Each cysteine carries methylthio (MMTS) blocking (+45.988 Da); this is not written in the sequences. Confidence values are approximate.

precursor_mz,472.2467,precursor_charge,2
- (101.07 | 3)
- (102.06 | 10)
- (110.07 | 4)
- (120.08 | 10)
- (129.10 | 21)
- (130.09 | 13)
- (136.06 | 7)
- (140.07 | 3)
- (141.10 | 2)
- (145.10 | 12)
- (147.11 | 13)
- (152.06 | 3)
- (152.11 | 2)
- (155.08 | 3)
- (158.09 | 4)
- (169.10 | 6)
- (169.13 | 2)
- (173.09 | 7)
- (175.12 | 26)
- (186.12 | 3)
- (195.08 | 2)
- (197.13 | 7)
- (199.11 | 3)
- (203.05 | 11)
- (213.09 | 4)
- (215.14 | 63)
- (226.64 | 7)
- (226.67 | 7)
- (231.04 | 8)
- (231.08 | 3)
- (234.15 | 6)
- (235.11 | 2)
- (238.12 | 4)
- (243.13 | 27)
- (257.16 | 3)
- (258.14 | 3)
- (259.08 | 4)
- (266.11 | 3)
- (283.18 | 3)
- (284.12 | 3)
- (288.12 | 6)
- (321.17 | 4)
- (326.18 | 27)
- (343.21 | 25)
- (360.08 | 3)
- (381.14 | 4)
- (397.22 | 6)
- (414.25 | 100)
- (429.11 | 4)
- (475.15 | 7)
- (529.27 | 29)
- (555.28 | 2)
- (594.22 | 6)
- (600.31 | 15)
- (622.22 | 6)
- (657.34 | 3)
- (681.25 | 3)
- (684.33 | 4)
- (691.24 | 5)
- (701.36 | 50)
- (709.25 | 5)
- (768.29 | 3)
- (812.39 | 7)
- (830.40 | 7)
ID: LETADAPAR
Probability: 0.99
Competing matches: n/a
Mods: none; Matched intensity: 67%; Bond coverage: 7 of 8; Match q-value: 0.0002; Species: Homo sapiens; Order not fixed by the main ion series: P7-A8
Assigned peaks:
| m/z | ion |
|---|---|
| 102.06 | E immonium |
| 141.10 | AP-CO internal |
| 145.10 | TA-CO internal |
| 155.08 | TA-H2O internal |
| 158.09 | y(1)-NH3 |
| 169.10 | AP internal |
| 173.09 | TA internal |
| 175.12 | y(1) |
| 215.14 | a(2) |
| 243.13 | b(2) |
| 284.12 | DAP internal |
| 288.12 | TAD internal |
| 326.18 | y(3)-NH3 |
| 343.21 | y(3) |
| 397.22 | y(4)-NH3 |
| 414.25 | y(4) |
| 529.27 | y(5) |
| 600.31 | y(6) |
| 684.33 | y(7)-NH3 |
| 701.36 | y(7) |
| 812.39 | y(8)-H2O |
| 830.40 | y(8) |

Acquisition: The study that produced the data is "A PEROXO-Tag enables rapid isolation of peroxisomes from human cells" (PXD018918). Biological source: Homo sapiens. The digesting enzyme was trypsin. Measured on Q Exactive HF-X.